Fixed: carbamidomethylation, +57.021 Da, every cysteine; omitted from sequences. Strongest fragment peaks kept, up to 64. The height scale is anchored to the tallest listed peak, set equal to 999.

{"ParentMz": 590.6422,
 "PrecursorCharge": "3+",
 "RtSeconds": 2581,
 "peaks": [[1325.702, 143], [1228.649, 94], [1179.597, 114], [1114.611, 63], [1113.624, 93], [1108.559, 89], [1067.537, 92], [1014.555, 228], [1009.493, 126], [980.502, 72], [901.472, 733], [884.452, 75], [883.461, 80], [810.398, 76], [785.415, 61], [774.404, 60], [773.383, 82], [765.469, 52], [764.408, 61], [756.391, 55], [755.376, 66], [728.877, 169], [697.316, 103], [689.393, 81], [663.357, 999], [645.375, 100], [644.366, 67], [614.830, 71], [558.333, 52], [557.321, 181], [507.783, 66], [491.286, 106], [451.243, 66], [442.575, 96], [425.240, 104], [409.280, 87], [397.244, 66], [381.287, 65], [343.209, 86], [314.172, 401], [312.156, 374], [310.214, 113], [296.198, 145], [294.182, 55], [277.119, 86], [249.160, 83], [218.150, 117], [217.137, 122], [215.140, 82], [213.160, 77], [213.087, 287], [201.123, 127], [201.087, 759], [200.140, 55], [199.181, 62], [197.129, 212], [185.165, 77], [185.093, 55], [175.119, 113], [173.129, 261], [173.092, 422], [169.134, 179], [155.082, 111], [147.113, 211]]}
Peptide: AELMPDVLPDRSEVAK [0.99]
Modifications: none
Molecular formula: C76H128N20O26S
Precursor error: +1.0 ppm
Share of listed intensity explained: 65%
Measured neutral mass: 1768.905 Da
Peak annotations: [(663.357, "y12²⁺"), (201.087, "b2"), (901.472, "y8"), (173.092, "a2"), (314.172, "b3"), (312.156, "internal-PDV"), (213.087, "internal-PD"), (1014.555, "y9"), (147.113, "y1"), (557.321, "y10²⁺"), (728.877, "y13²⁺"), (1325.702, "y12"), (201.123, "y2-NH3"), (218.150, "y2"), (310.214, "internal-VLP"), (425.240, "internal-PDVL"), (1228.649, "y11"), (1113.624, "y10"), (689.393, "y6"), (883.461, "y8-H2O"), (185.165, "internal-VL-CO"), (213.160, "internal-VL"), (884.452, "y8-NH3"), (614.830, "y11²⁺"), (507.783, "y9²⁺"), (451.243, "y8²⁺"), (785.415, "y14²⁺"), (200.140, "y2-H2O"), (185.093, "internal-PD-CO")]

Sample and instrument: Proteins were cut into peptides with trypsin. Data acquired on Orbitrap Fusion Lumos.